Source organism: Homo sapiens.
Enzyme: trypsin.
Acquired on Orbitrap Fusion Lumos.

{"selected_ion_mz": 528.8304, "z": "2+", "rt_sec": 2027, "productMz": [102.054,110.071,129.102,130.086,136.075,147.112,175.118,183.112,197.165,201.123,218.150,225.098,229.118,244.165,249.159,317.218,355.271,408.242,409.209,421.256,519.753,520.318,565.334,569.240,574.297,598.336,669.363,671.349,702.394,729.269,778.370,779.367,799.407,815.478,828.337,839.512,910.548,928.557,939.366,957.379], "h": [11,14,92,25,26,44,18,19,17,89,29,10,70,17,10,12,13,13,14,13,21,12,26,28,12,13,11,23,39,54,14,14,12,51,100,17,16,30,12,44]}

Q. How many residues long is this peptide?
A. A total of 9 residues.

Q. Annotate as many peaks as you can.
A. 129.102 y1-H2O, 201.123 y2-NH3, 815.478 y7, 147.112 y1, 702.394 y6, 928.557 y8, 218.150 y2, 565.334 y5, 130.086 y1-NH3, 839.512 b7, 910.548 b8, 110.071 imm H, 408.242 y7²⁺, 355.271 b3, 520.318 p-NH3²⁺

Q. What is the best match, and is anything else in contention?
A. KLLHSFLAK (prob. 99%)
Further peaks fit a co-eluting peptide: VEVC(cam)C(cam)FDK [z=2] - 229.118 b2, 409.209 y3, 569.240 y4, 729.269 y5, 828.337 y6, 957.379 y7